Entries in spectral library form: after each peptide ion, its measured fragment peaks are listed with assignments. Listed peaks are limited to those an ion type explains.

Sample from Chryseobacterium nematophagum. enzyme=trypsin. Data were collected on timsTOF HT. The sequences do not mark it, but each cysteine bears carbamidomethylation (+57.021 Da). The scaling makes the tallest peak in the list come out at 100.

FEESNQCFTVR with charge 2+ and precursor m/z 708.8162
m/z:249.125, I:14, annotation:a2 / m/z:277.118, I:24, annotation:b2 / m/z:375.237, I:8, annotation:y3 / m/z:378.168, I:4, annotation:a3
m/z:396.695, I:4, annotation:y6-H2O++ / m/z:406.163, I:25, annotation:b3 / m/z:459.186, I:4, annotation:internal ESNQ / m/z:493.191, I:9, annotation:b4
m/z:522.307, I:39, annotation:y4 / m/z:570.768, I:10, annotation:y9++ / m/z:589.221, I:4, annotation:b5-H2O / m/z:607.237, I:6, annotation:b5
m/z:626.278, I:7, annotation:y10-H2O++ / m/z:664.325, I:6, annotation:y5-H2O / m/z:682.336, I:100, annotation:y5 / m/z:699.815, I:8, annotation:parent-H2O++
m/z:700.299, I:20, annotation:parent-NH3++ / m/z:718.273, I:15, annotation:b6-NH3 / m/z:735.298, I:10, annotation:b6 / m/z:793.363, I:9, annotation:y6-NH3
m/z:810.397, I:43, annotation:y6 / m/z:924.431, I:42, annotation:y7 / m/z:1011.472, I:75, annotation:y8 / m/z:1122.520, I:8, annotation:y9-H2O
m/z:1123.481, I:20, annotation:y9-NH3 / m/z:1140.513, I:32, annotation:y9 / m/z:1141.509, I:35, annotation:y9 13C / m/z:1141.521, I:40, annotation:y9 13C
m/z:1269.559, I:4, annotation:y10
Probability correct: 99%